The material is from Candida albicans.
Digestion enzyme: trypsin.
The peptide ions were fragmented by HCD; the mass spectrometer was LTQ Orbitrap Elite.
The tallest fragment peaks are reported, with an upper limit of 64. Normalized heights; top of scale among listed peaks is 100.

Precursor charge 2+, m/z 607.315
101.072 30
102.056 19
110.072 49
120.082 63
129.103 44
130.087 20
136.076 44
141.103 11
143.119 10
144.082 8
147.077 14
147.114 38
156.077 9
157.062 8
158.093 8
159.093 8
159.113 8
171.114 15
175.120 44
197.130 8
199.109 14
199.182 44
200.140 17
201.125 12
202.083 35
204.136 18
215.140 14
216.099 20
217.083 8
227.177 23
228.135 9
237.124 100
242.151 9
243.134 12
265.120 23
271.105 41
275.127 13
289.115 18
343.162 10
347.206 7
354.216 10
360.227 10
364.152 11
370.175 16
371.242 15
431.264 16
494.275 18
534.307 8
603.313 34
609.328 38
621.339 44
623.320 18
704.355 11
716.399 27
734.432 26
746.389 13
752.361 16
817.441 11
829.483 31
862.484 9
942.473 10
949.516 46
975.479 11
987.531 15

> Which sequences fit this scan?
TYSQISYPVR [0.99]

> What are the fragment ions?
175.12 y1; 371.24 y3; 534.31 y4; 621.34 y5; 862.48 y7; 949.52 y8; 265.12 b2; 158.09 y1-NH3; 354.22 y3-NH3; 237.12 a2; 101.07 Imm-Q; 136.08 Imm-Y